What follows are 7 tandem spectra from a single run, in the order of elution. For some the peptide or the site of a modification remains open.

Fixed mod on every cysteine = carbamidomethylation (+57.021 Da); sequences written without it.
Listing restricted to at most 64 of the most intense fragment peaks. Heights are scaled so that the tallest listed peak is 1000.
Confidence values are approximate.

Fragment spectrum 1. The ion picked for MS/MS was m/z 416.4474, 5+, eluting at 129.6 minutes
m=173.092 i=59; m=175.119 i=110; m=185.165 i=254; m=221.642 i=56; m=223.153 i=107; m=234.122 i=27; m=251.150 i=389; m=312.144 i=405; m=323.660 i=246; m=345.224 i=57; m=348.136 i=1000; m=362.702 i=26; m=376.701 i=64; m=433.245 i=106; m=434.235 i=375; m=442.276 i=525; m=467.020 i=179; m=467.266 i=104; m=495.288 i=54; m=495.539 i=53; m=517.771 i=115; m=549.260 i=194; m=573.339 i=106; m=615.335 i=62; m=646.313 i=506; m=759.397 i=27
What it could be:
- VLHLHGGLHLLKLPDGTTR with an M+1 precursor 90%
Bond coverage: 5 of 18
Source protein: DUF4917 domain-containing protein (PP_1406, Q88N10)
Peak labels: 646.313 -> y6 | 434.235 -> y4 | 185.165 -> a2 | 323.660 -> y6^2 | 549.260 -> y5 | 175.119 -> y1 | 759.397 -> y7

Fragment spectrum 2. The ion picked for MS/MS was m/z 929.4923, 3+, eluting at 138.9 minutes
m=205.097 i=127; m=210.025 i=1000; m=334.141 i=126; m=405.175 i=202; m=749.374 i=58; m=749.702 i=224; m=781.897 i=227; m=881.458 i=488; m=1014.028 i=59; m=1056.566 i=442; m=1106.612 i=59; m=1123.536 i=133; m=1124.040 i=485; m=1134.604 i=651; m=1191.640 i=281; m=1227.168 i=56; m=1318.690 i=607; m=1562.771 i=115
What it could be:
- GFEALGVSLVIHPHNPHVPTSHANVR with an M+1 precursor 90%
Bond coverage: 7 of 25
Source protein: Oxygen-dependent coproporphyrinogen-III oxidase (hemF, Q88RQ6)
Peak labels: 1134.604 -> y21^2 | 881.458 -> y8 | 1056.566 -> y19^2 | 781.897 -> y14^2 | 405.175 -> b4 | 205.097 -> b2 | 334.141 -> b3 | 1562.771 -> y14

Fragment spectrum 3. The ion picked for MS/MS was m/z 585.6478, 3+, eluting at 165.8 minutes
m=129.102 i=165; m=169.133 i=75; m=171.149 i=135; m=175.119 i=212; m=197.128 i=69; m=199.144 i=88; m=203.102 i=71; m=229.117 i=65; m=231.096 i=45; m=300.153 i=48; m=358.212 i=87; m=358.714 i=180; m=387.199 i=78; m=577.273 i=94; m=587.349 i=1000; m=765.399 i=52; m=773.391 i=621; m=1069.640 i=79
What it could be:
- VVAVDINNGVPVWESR with an M+1 precursor 85%
Bond coverage: 4 of 15
Source protein: Outer membrane protein assembly factor BamB (bamB, Q88PJ4)
Peak labels: 773.391 -> y6 | 175.119 -> y1 | 171.149 -> a2 | 577.273 -> y4 | 199.144 -> b2 | 387.199 -> y6^2

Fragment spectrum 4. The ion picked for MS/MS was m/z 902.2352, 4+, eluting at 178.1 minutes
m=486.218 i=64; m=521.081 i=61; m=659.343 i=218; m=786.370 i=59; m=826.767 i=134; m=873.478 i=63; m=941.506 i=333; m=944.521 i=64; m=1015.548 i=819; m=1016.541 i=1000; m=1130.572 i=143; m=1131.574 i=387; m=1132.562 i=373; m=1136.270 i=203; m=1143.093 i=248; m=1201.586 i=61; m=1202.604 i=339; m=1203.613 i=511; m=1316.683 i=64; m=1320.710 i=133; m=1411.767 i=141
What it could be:
- SILSVFHPASPALPNKVLTHHDDIAATLAEQGVR with an M+1 precursor 60%
Peak labels: 1015.548 -> y10 | 1143.093 -> y21^2 | 659.343 -> y6 | 1320.710 -> b13 | 944.521 -> y9 | 873.478 -> y8

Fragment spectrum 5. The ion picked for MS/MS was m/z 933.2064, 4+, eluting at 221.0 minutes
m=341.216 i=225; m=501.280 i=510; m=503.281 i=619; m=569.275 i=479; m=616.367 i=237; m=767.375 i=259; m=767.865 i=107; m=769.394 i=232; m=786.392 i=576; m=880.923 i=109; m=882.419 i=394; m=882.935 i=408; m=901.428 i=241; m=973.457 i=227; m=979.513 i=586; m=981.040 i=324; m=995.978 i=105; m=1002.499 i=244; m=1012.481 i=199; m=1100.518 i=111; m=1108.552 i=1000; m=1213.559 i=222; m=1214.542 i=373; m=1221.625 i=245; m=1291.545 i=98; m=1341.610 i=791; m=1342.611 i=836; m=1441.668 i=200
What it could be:
- VMPSISHFHLGADIEEVQGQGSSTLEDTFIDQLK with an M+1 precursor 55%
Peak labels: 1108.552 -> y9 | 503.281 -> y4 | 979.513 -> y8 | 882.419 -> b16^2 | 1221.625 -> y10 | 616.367 -> y5 | 995.978 -> b18^2

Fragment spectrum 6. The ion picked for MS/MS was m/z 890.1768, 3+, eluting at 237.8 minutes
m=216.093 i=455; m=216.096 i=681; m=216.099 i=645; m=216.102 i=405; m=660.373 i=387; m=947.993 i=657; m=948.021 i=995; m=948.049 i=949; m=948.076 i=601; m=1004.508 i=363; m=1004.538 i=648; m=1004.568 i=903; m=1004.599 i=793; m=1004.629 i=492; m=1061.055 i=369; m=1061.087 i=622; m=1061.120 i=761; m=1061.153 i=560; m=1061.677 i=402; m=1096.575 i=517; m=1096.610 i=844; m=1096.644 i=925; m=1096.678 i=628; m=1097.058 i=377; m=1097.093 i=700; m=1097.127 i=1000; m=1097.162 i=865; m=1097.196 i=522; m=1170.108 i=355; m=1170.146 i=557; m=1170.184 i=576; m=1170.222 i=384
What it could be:
- SGALFALILGDDELAKQEIGLKPLR with an M+1 precursor 90%
Bond coverage: 6 of 24
Source protein: Histidine--tRNA ligase (hisS, Q88PJ6)
Peak labels: 948.021 -> y17^2 | 1096.644 -> y20^2 | 1004.568 -> y18^2 | 1061.120 -> y19^2 | 216.099 -> b3 | 1170.184 -> y21^2 | 660.373 -> b7

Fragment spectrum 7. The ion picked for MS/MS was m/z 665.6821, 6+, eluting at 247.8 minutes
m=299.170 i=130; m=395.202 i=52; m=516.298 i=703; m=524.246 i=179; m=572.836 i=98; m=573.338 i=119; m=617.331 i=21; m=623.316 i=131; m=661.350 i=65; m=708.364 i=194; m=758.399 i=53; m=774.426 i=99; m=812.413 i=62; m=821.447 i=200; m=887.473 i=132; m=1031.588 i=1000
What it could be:
- QAHQPVILGAVAQQLYQAMSLRGEGGKDFSAIVEGYR with an M+1 precursor 60%
Peak labels: 524.246 -> y4 | 623.316 -> y5 | 774.426 -> b7 | 395.202 -> y3

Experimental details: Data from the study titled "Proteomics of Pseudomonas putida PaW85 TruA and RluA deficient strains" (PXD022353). The biological source of the sample is Pseudomonas putida KT2440. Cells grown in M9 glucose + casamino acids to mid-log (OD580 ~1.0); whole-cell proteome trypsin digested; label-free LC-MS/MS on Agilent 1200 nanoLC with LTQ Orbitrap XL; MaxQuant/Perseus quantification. Proteolysis was carried out with trypsin. Data were collected on LTQ Orbitrap XL.